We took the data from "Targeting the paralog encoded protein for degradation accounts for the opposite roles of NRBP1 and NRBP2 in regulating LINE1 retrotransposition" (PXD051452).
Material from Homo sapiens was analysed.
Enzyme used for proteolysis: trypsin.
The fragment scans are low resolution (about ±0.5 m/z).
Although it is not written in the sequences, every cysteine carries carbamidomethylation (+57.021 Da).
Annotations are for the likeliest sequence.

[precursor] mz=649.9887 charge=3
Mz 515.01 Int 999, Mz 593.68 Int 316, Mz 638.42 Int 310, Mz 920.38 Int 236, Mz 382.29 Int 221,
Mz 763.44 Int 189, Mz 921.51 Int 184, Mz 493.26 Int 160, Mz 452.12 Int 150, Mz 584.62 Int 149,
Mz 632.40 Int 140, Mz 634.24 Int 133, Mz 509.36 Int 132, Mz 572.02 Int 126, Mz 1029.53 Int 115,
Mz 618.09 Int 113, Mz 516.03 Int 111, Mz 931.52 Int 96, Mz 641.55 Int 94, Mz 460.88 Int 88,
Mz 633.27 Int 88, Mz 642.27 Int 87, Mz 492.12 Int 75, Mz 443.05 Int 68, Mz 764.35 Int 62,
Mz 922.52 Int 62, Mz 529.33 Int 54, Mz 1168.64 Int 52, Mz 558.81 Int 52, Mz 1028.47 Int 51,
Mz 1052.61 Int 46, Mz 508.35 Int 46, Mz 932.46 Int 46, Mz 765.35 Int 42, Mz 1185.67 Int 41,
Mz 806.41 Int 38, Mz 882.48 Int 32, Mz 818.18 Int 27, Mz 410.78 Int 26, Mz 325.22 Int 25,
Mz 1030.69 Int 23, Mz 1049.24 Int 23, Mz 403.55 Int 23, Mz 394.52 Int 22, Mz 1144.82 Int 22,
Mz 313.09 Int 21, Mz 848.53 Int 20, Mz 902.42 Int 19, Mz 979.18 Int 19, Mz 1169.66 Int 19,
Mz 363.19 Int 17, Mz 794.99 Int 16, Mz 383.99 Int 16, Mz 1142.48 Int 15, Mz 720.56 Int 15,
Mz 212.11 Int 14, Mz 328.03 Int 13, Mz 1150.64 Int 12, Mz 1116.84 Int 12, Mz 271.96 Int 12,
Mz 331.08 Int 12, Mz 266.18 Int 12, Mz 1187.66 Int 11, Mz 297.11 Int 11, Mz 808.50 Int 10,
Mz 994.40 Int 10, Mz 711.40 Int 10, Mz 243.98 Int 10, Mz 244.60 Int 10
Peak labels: 618.09 [y5] | 806.41 [y7] | 920.38 [y8] | 460.88 [y8^2] | 313.09 [b2] | 1028.47 [b8] | 515.01 [b8^2] | 572.02 [b9^2] | 882.48 [b7-NH3] | 452.12 [y8-H2O^2 or y8-NH3^2]
ID: RRLAWDTENTSEDVQK (confidence 90%)
Mods: none | Monoisotopic mass: 1946.9446 Da | Cleavages seen: 4 of 15 | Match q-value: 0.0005 | Organism: Homo sapiens | Neutral mass: 1946.944 Da | Stretches of unproven order: L3-E8, T10-S11, E12-K16